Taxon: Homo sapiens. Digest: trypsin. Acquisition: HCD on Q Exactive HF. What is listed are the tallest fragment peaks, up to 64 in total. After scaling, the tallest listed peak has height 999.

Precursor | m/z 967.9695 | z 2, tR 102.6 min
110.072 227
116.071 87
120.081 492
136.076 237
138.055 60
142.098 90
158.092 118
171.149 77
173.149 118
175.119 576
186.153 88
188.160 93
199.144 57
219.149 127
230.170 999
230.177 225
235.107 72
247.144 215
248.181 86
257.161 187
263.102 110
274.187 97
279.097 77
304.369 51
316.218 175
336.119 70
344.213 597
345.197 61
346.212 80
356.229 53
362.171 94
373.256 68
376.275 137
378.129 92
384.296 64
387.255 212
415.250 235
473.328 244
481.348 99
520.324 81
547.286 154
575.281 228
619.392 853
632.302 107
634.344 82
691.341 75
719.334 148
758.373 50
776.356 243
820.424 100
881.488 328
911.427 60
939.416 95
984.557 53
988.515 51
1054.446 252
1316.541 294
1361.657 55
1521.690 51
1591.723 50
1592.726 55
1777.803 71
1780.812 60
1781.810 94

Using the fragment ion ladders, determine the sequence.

Precursor m/z 967.9695 at 2+ works out to 1933.924 Da neutral mass.

y fragments, read from the C-terminus, starting with one water and one proton (19.018):
y1 175.119: +156.101 = R
y2 274.187: +99.068 = V
y3 373.256: +99.069 = V
y4 520.324: +147.068 = F
y5 619.392: +99.068 = V
y7 881.488: +262.096 = a gap, perhaps D + F, or M + M
y ion 1591.723: +710.235 = a gap, not read here
The whole peptide (MH+) lies 343.21 above the last y ion, matching N with the terminal +229.16

b ions, from the N-terminus, starting at a proton (1.007):
b1 344.213: +343.206 = N with the terminal +229.16
b2 415.250: +71.037 = A
b3 575.281: +160.031 = C(+57.02)
b4 632.302: +57.021 = G
b5 719.334: +87.032 = S
b6 776.356: +57.022 = G
b7 939.416: +163.060 = Y
b8 1054.446: +115.030 = D
b10 1316.541: +262.095 = a gap, perhaps D + F, or M + M

These singly charged ions give only part of the sequence: [TMT6plex]-NAC[Carbamidomethyl]GSGYD[262.095]VFVVR.

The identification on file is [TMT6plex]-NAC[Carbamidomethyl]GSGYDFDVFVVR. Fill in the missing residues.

262.095: FD, 262.095 by calculation
Peptide mass: 1933.920 Da (calculated).

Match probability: 99%
Annotation: imm(F) at 120.081 | imm(Y) at 136.076 | y1-NH3 at 158.092 | int. VV-CO at 171.149 | y1 at 175.119 | int. VV at 199.144 | int. VF-CO at 219.149 | cleaved tag at 230.170 | int. DF-CO at 235.107 | int. VF at 247.144 | y2-NH3 at 257.161 | int. DF at 263.102 | y2 at 274.187 | int. YD at 279.097 | a1 at 316.218 | int. GYD at 336.119 | b1 at 344.213 | int. VFV at 346.212 | y3-NH3 at 356.229 | int. FDV at 362.171 | y3 at 373.256 | int. DFD at 378.129 | a2 at 387.255 | b2 at 415.250 | y4 at 520.324 | a3 at 547.286 | b3 at 575.281 | y5 at 619.392 | b4 at 632.302 | a5 at 691.341 | b5 at 719.334 | b6 at 776.356 | y7 at 881.488 | a7 at 911.427 | b7 at 939.416 | b8 at 1054.446 | b10 at 1316.541 | y14 at 1591.723 | y14 isotope at 1592.726